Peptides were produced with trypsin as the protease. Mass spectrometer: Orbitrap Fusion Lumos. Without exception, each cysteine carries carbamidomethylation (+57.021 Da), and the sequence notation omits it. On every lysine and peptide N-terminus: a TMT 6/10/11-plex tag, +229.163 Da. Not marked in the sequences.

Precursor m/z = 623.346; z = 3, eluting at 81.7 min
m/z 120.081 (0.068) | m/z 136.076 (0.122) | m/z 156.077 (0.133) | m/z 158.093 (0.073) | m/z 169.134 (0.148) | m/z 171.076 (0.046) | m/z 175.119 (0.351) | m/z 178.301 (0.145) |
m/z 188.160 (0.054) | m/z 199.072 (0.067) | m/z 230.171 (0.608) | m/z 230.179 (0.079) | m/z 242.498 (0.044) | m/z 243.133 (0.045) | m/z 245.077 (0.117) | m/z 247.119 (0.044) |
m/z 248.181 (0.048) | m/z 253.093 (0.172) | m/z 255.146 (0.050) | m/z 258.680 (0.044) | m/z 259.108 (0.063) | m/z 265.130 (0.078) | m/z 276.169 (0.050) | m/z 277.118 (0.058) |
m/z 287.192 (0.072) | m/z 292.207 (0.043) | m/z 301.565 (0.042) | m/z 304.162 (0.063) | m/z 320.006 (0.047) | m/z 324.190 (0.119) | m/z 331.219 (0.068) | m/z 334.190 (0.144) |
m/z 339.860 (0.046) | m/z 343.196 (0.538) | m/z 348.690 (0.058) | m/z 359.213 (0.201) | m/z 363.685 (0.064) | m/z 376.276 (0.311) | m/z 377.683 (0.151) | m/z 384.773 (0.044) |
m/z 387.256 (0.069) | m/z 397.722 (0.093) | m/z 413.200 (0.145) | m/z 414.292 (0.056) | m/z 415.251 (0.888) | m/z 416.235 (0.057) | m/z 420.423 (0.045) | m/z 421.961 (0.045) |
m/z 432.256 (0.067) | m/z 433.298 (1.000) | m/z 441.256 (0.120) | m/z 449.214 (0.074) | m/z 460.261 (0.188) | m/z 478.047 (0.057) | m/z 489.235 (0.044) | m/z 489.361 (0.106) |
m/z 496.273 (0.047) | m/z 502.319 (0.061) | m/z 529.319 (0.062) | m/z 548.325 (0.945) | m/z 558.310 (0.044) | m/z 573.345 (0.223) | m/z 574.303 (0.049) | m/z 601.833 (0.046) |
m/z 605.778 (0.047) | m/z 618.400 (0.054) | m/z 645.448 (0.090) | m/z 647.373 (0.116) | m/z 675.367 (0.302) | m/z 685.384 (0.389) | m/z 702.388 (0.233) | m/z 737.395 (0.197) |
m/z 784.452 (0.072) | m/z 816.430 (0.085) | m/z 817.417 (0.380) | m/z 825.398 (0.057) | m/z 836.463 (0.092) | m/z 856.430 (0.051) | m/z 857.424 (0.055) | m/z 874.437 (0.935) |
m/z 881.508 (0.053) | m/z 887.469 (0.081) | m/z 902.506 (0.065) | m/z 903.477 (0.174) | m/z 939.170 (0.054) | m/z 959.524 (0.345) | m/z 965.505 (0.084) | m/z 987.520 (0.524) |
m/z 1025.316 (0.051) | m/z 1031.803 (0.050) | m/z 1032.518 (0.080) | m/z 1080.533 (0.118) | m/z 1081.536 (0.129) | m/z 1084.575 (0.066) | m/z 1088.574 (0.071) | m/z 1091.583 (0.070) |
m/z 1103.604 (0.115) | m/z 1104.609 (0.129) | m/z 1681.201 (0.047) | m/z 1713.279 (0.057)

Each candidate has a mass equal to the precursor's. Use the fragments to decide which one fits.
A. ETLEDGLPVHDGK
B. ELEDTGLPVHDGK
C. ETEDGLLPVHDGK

Option A.

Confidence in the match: 0.99
Peak labels: 376.276 = y1; 433.298 = y2; 548.325 = y3; 685.384 = y4; 343.196 = y4++; 784.452 = y5; 881.508 = y6; 441.256 = y6++; 359.213 = b1; 460.261 = b2; 573.345 = b3; 702.388 = b4; 817.417 = b5; 874.437 = b6; 987.520 = b7; 1084.575 = b8; 334.190 = y4-H2O++; 856.430 = b6-H2O; 331.219 = a1; 959.524 = a7; 243.133 = int. LE; 245.077 = int. ED; 253.093 = int. HD; 449.214 = int. PVHD; 230.171 = tag ion